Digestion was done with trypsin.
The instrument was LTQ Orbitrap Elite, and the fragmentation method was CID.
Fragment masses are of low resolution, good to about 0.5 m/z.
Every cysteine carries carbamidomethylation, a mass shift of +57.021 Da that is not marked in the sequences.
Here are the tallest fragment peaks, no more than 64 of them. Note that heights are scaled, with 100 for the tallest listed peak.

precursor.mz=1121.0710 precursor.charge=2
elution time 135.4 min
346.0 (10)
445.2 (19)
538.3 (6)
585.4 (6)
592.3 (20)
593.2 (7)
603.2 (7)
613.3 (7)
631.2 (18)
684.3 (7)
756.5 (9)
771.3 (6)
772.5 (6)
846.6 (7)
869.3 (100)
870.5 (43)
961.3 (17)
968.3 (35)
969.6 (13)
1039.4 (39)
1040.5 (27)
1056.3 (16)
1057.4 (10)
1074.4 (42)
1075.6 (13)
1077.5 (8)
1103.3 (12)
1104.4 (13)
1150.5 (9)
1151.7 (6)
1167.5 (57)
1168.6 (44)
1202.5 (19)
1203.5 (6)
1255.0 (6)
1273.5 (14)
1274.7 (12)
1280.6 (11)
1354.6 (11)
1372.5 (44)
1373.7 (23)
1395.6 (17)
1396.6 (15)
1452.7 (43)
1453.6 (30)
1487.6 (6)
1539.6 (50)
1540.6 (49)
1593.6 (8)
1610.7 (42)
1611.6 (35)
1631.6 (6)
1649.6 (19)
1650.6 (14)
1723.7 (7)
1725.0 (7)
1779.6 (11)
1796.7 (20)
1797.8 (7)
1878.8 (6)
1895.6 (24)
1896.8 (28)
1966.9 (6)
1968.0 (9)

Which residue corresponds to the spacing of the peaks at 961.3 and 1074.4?
A difference of 113.1 is observed; it matches leucine or isoleucine (L/I), residue mass 113.1.

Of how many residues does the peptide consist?
The peptide has 21 residues.

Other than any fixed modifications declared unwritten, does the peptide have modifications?
Nope.

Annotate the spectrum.
y3 +AQK = 346.0 | y4 +V = 445.2 | y5 +F = 592.3 | y7 +NY = 869.3 | y8 +V = 968.3 | y9 +A = 1039.4 | y10 +Q = 1167.5 | y11 +I = 1280.6 | y12 +D = 1395.6 | y13 +G = 1452.7 | y14 +S = 1539.6 | y15 +A = 1610.7 | y16 +I = 1723.7 | b6 = 631.2 | b10 = 961.3 | b11 +I = 1074.4 | b12 +Q = 1202.5 | b13 +A = 1273.5 | b14 +V = 1372.5 | b16 +NY = 1649.6 | b17 +F = 1796.7 | b19 +VA = 1966.9 | y10-17 = 1150.5 | y15-17 = 1593.6 | b6-18 = 613.3 | b7-18 = 684.3 | b8-18 = 771.3 | b11-18 = 1056.3 | b14-18 = 1354.6 | b16-18 = 1631.6 | b18-17 = 1878.8 | a6 = 603.2 | y5 isotope = 593.2 | y7 isotope = 870.5 | y9 isotope = 1040.5 | b11-18 isotope = 1057.4 | b11 isotope = 1075.6 | y10 isotope = 1168.6 | b12 isotope = 1203.5 | y12 isotope = 1396.6 | y13 isotope = 1453.6 | y14 isotope = 1540.6 | y15 isotope = 1611.6 | b16 isotope = 1650.6 | b17 isotope = 1797.8

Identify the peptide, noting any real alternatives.
MVSEAIASGDIQAVNYFVAQK (near certain)